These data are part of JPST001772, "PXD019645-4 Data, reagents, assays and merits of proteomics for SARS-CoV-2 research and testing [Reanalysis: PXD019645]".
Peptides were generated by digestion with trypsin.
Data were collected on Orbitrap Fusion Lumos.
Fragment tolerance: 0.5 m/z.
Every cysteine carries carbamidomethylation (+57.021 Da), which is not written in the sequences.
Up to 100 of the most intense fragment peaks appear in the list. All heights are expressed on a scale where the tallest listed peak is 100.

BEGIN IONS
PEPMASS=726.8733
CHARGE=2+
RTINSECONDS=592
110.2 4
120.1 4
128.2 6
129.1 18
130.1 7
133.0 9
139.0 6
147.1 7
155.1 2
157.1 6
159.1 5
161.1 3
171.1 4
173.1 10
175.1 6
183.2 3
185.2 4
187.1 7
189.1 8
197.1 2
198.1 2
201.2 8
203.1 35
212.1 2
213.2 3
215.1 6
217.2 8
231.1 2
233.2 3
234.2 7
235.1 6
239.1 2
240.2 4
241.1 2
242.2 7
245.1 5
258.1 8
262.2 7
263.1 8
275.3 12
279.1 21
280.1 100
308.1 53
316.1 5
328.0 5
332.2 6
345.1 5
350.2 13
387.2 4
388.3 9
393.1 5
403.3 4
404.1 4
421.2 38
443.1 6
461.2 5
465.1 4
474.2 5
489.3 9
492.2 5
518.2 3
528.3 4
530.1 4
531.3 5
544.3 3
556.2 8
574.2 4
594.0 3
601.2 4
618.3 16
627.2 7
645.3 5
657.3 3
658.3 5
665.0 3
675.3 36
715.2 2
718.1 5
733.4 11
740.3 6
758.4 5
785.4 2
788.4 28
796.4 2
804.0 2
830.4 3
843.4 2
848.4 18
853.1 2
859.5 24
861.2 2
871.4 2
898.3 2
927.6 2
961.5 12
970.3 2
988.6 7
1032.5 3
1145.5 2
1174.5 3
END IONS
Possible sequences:
1) CFLALDDETLKK: secure
Theoretical neutral mass: 1451.7330 Da | Error: -0.7 ppm | Share of listed intensity explained: 42% | Backbone bonds with an ion: 10 of 11 | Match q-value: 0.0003 | Observed mass: 1451.732 Da
Ion assignments:
147.1 y1
275.3 y2
388.3 y3
489.3 y4
618.3 y5
733.4 y6
848.4 y7
961.5 y8
1032.5 y9
308.1 b2
421.2 b3
492.2 b4
129.1 y1-H2O
258.1 y2-NH3
830.4 y7-H2O
474.2 b4-H2O
133.0 a1
280.1 a2
393.1 a3
120.1 immonium F